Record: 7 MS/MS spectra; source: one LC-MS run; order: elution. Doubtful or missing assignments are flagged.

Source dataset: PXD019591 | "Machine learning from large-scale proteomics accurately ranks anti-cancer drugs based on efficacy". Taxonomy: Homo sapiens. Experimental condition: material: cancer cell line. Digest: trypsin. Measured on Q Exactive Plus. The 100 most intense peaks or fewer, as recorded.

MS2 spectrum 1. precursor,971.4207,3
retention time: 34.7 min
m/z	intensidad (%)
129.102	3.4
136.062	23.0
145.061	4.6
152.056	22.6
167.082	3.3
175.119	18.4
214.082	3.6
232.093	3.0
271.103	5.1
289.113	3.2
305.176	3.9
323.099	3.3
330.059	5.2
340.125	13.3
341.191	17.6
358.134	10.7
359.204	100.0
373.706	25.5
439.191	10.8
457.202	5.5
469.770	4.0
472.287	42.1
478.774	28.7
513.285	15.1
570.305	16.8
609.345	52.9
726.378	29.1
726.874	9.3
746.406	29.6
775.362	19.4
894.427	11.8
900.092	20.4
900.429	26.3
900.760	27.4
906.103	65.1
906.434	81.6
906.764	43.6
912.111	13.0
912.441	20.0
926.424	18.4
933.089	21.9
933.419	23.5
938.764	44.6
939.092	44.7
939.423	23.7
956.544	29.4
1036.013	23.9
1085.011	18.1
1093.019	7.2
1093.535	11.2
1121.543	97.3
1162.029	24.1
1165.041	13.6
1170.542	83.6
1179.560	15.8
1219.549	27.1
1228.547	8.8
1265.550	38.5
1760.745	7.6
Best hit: SGSGSVGNGSSRYS[Phospho]PSQNS[Phospho]PIHHIPSR
Estimated confidence: moderate, 65%
Close rivals: SGSGSVGNGS[Phospho]SRYSPSQNS[Phospho]PIHHIPSR, very low, 15%; SGSGSVGNGSS[Phospho]RYSPSQNS[Phospho]PIHHIPSR, very low, 15%
From protein: Bcl-2-associated transcription factor 1 (BCLAF1, Q9NYF8); Residues: 272-298
Annotation for the first candidate: 175.12: y1 | 359.20: y3 | 472.29: y4 | 609.35: y5 | 305.18: y5 2+ | 746.41: y6 | 373.71: y6 2+ | 956.54: y8 | 478.77: y8 2+ | 775.36: y13 2+ | 145.06: b2 | 232.09: b3 | 289.11: b4 | 341.19: y3-H2O | 469.77: y8-H2O 2+ | 513.29: y9-H3PO4 2+ | 570.31: y10-H3PO4 2+ | 726.38: y13-H3PO4 2+ | 1085.01: y19-H3PO4 2+ | 1170.54: y21-H3PO4 2+ | 214.08: b3-H2O | 271.10: b4-H2O | 358.13: b5-H2O | 457.20: b6-H2O | 1265.55: b14-H3PO4 | 1228.55: b24-H3PO4 2+ | 938.76: p-H3PO4 3+ | 726.87: y13-H3PO4 2+ M+1 | 939.09: p-H3PO4 3+ M+1 | 939.42: p-H3PO4 3+ M+2

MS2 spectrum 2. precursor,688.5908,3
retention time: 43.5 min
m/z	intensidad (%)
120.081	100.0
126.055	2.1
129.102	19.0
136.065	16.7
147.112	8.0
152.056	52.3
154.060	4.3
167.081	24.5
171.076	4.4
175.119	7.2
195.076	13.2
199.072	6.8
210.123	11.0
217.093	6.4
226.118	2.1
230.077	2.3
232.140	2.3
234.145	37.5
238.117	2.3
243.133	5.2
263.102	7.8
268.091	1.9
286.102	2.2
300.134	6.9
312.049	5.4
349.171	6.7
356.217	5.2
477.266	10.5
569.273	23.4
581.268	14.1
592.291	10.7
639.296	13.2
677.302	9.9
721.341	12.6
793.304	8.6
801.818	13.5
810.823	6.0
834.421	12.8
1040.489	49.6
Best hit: [Gln->pyro-Glu]-QSFDDNDS[Phospho]EELEDKDSK
Estimated confidence: very high, 99%
Explained intensity: 50%; From protein: Eukaryotic translation initiation factor 5B (EIF5B, O60841); Residues: 106-122
Annotation: 147.11: y1 | 234.15: y2 | 349.17: y3 | 477.27: y4 | 592.29: y5 | 721.34: y6 | 834.42: y7 | 199.07: b2 | 129.10: y1-H2O | 581.27: y10-H3PO4 2+ | 793.30: y13-H2O 2+ | 810.82: y14-H3PO4 2+ | 171.08: a2 | 230.08: int(DN) | 243.13: int(EL) | 263.10: int(FD) | 120.08: imm F

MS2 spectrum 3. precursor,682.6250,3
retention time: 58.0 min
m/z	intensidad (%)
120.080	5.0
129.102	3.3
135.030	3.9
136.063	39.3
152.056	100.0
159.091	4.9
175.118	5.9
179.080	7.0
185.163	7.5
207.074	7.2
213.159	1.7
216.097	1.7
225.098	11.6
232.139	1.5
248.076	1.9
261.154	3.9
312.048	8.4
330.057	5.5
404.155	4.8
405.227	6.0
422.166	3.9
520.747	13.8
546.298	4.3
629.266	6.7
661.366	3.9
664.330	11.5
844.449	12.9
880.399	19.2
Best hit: SHFEQWGT[Phospho]LTDC[Carbamidomethyl]VVMR
Estimated confidence: high, 85%
Explained intensity: 23%
Annotation: 175.12: y1 | 405.23: y3 | 664.33: y5 | 880.40: y7 | 225.10: b2 | 629.27: b5 | 120.08: imm F | 159.09: imm W

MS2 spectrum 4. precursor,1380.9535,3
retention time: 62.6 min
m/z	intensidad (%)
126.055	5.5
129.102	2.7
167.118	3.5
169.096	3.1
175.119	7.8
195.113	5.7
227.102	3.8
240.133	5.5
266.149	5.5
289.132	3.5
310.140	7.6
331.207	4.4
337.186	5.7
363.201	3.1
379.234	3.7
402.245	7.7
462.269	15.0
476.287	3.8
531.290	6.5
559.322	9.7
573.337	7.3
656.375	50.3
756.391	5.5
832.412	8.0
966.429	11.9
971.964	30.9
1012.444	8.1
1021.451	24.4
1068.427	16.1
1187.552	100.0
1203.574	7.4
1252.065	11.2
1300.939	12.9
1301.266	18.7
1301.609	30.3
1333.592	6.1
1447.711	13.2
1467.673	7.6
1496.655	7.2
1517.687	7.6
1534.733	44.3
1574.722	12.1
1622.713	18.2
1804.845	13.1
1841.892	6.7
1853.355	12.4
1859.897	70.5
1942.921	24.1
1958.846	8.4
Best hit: AAPPPPALT[Phospho]PDSQTVDSSC[Carbamidomethyl]KT[Phospho]PEVSFLPEEATEEAGVR
Estimated confidence: very low, 25%
Close rivals: AAPPPPALT[Phospho]PDSQTVDSS[Phospho]C[Carbamidomethyl]KTPEVSFLPEEATEEAGVR, very low, 15%; AAPPPPALT[Phospho]PDSQTVDS[Phospho]SC[Carbamidomethyl]KTPEVSFLPEEATEEAGVR, very low, 15%; AAPPPPALTPDS[Phospho]QTVDSSC[Carbamidomethyl]KT[Phospho]PEVSFLPEEATEEAGVR, very low, 5%
Annotation for the first candidate: 175.12: y1 | 331.21: y3 | 402.25: y4 | 266.15: y5 2+ | 832.41: y8 | 1187.55: y11 | 1447.71: y13 | 1534.73: y14 | 1859.90: y17 | 1252.07: y22 2+ | 1333.59: y36 3+ | 240.13: b3 | 337.19: b4 | 531.29: b6 | 1841.89: y17-H2O | 1942.92: y18-H3PO4 | 971.96: y18-H3PO4 2+ | 1012.44: y18-NH3 2+ | 167.12: int(PP-CO) | 169.10: int(AP) | 195.11: int(PP) | 227.10: int(PE) | 289.13: int(C[Carbamidomethyl]K) | 363.20: int(APPP) | 379.23: int(PPAL) | 476.29: int(PPPAL) | 573.34: int(PPPPAL)

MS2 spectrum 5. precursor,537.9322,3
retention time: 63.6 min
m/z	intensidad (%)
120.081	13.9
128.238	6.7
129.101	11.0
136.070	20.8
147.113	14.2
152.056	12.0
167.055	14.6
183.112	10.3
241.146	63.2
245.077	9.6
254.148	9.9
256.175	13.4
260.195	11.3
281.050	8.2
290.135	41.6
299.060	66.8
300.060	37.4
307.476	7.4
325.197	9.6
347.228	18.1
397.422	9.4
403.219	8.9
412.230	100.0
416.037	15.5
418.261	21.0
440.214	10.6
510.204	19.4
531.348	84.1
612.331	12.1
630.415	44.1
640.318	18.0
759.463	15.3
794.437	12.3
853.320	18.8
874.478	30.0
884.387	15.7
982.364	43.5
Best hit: RVSS[Phospho]PMDEVLASLK
Estimated confidence: moderate, 65%
Close rivals: RVS[Phospho]SPMDEVLASLK, very low, 35%
From protein: Junction-mediating and -regulatory protein (JMY, Q8N9B5); Residues: 886-899
Annotation for the first candidate: 147.11: y1 | 260.20: y2 | 347.23: y3 | 418.26: y4 | 531.35: y5 | 630.42: y6 | 759.46: y7 | 874.48: y8 | 256.18: b2 | 510.20: b4 | 853.32: b7 | 982.36: b8 | 129.10: y1-H2O | 120.08: b2-NH3 2+ | 325.20: b3-H2O | 412.23: b4-H3PO4 | 640.32: b6-H3PO4 | 884.39: b8-H3PO4 | 245.08: int(DE)

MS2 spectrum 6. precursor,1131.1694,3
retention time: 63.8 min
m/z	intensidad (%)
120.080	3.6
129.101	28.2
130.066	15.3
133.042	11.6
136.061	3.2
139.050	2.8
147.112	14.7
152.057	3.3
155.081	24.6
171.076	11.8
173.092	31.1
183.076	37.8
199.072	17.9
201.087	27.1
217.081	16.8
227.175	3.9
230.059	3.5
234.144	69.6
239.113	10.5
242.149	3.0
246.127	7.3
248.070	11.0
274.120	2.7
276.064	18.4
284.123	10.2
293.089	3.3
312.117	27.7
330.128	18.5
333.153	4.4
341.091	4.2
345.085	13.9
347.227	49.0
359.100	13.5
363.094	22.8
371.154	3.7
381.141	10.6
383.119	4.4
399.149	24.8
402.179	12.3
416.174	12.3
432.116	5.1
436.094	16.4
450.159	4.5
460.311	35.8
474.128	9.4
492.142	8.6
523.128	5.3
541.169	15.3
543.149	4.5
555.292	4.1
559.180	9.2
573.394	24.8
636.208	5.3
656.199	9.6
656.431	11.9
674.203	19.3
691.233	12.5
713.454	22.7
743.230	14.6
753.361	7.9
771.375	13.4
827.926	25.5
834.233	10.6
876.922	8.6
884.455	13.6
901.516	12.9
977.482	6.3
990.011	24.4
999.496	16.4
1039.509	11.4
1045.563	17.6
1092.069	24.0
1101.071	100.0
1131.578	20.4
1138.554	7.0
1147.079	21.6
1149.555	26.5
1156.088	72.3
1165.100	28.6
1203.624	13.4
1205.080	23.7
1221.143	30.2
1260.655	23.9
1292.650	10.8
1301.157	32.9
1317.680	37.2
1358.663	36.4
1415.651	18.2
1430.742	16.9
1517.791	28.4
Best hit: EAESC[Carbamidomethyl]DC[Carbamidomethyl]LQGFQLTHSLGGGTGSGMGT[Phospho]LLISK
Estimated confidence: moderate, 65%
Close rivals: EAESC[Carbamidomethyl]DC[Carbamidomethyl]LQGFQLTHSLGGGTGSGMGT[Phospho]LLLSK, very low, 30%
Annotation for the first candidate: 147.11: y1 | 234.14: y2 | 347.23: y3 | 460.31: y4 | 573.39: y5 | 999.50: y9 | 1415.65: y15 | 876.92: y18 2+ | 201.09: b2 | 330.13: b3 | 129.10: y1-H2O | 656.43: y6-H3PO4 | 713.45: y7-H3PO4 | 901.52: y9-H3PO4 | 1045.56: y11-H3PO4 | 1260.66: y14-H3PO4 | 1317.68: y15-H3PO4 | 1517.79: y17-H3PO4 | 827.93: y18-H3PO4 2+ | 1039.51: y21-NH3 2+ | 1101.07: y23-H3PO4 2+ | 1165.10: y24-H3PO4 2+ | 1205.08: y24-H2O 2+ | 183.08: b2-H2O | 312.12: b3-H2O | 399.15: b4-H2O | 559.18: b5-H2O | 674.20: b6-H2O | 834.23: b7-H2O | 173.09: a2 | 199.07: int(ES-H2O) | 217.08: int(ES) | 227.18: int(LL) | 230.06: int(SC[Carbamidomethyl]-H2O) | 239.11: int(TH) | 242.15: int(LQ) | 246.13: int(C[Carbamidomethyl]L-CO) | 248.07: int(SC[Carbamidomethyl]) | 274.12: int(C[Carbamidomethyl]L) | 276.06: int(C[Carbamidomethyl]D) | 333.15: int(QGF) | 345.09: int(SC[Carbamidomethyl]D-H2O) | 363.09: int(SC[Carbamidomethyl]D) | 402.18: int(C[Carbamidomethyl]LQ) | 436.09: int(C[Carbamidomethyl]DC[Carbamidomethyl]) | 492.14: int(ESC[Carbamidomethyl]D) | 523.13: int(SC[Carbamidomethyl]DC[Carbamidomethyl]) | 120.08: imm F | 133.04: imm C(cam)

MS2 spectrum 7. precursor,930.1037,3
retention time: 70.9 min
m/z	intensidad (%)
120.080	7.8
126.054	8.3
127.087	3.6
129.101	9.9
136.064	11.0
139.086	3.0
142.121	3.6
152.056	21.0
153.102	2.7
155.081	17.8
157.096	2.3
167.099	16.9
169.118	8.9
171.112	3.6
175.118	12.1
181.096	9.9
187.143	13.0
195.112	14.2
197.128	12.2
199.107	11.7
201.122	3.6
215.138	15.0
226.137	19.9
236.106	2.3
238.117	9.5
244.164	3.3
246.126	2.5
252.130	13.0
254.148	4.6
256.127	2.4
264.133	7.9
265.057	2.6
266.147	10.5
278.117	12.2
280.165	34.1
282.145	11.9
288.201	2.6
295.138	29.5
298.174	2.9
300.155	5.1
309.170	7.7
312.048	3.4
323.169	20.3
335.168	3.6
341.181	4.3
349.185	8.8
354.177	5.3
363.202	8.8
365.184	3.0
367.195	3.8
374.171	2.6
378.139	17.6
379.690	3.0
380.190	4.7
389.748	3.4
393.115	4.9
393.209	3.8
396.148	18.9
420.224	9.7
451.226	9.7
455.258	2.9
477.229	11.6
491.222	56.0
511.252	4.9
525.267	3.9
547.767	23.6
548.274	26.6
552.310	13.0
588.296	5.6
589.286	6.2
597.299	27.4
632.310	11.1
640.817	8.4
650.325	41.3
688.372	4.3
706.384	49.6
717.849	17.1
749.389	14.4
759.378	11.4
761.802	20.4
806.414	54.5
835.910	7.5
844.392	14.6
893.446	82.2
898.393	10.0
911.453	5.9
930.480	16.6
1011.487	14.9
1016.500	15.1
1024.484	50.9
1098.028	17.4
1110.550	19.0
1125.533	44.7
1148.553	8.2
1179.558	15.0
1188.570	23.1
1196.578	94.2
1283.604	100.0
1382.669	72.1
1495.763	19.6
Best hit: LTT[Phospho]PTYGDLNHLVSATMSGVTTC[Carbamidomethyl]LR
Estimated confidence: high, 90%
Close rivals: LT[Phospho]TPTYGDLNHLVSATMSGVTTC[Carbamidomethyl]LR, very low, 10%
Explained intensity: 50%
Annotation for the first candidate: 175.12: y1 | 288.20: y2 | 650.33: y5 | 749.39: y6 | 806.41: y7 | 893.45: y8 | 1024.48: y9 | 1125.53: y10 | 1196.58: y11 | 1283.60: y12 | 1382.67: y13 | 1495.76: y14 | 1016.50: y19 2+ | 1098.03: y20 2+ | 1148.55: y21 2+ | 215.14: b2 | 396.15: b3 | 632.31: y5-H2O | 1188.57: y22-NH3 2+ | 197.13: b2-H2O | 298.17: b3-H3PO4 | 378.14: b3-H2O | 187.14: a2 | 129.10: int(GV-CO) | 157.10: int(GV) | 171.11: int(PT-CO) | 181.10: int(PT-H2O) | 199.11: int(PT) | 201.12: int(VT)